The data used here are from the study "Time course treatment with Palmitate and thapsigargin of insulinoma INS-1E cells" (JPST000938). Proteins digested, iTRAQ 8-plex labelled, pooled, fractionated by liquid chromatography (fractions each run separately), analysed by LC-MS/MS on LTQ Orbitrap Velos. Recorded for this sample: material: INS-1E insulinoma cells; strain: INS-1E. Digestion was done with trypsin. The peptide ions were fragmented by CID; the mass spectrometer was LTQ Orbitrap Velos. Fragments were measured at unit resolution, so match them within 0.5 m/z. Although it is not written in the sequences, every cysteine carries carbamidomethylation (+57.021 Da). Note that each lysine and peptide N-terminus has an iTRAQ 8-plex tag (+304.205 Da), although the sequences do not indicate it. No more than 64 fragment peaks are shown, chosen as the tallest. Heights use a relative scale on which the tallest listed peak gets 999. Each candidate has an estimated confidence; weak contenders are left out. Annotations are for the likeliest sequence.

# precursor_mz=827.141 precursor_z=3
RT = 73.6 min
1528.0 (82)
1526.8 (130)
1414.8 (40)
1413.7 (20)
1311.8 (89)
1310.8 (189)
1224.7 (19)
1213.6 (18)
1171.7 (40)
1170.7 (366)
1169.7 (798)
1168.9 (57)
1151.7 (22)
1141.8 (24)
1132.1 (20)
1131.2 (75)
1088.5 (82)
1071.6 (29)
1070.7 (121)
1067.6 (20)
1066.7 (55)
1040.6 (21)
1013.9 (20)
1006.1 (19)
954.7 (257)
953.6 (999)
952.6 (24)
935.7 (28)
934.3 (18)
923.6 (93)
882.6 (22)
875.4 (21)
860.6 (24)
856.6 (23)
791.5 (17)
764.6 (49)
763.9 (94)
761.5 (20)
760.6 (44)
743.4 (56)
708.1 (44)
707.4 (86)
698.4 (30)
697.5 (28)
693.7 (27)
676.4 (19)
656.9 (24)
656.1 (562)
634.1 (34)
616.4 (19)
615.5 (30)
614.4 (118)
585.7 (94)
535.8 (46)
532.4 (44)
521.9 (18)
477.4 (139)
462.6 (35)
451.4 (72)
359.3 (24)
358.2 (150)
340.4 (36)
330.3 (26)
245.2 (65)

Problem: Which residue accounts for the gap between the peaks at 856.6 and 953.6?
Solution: Gap: 97.0 | Match: proline (P) | Residue mass: 97.1

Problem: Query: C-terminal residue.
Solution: Lysine, symbol K.

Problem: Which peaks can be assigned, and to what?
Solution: 451.4 y1 | 477.4 y5++ | 532.4 b2 | 585.7 b7++ | 614.4 y2 | 615.5 y2 isotope | 634.1 b8++ | 656.1 y8++ | 698.4 b9-H2O++ | 707.4 b9++ | 760.6 b4 | 761.5 b4 isotope | 763.9 b10++ | 856.6 y4 | 923.6 b5 | 935.7 y5-H2O | 953.6 y5 | 954.7 y5 isotope | 1066.7 y6 | 1067.6 y6 isotope | 1070.7 b6 | 1071.6 b6 isotope | 1151.7 b7-H2O | 1169.7 b7 | 1170.7 b7 isotope | 1310.8 y8 | 1311.8 y8 isotope | 1413.7 b9 | 1526.8 b10

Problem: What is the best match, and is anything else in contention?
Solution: NLIDYFVPFLPLEYK
Estimated probability: 99%
Other contenders: none

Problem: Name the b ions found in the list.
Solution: b2, b4, b5, b6, b7, b8, b9 and b10.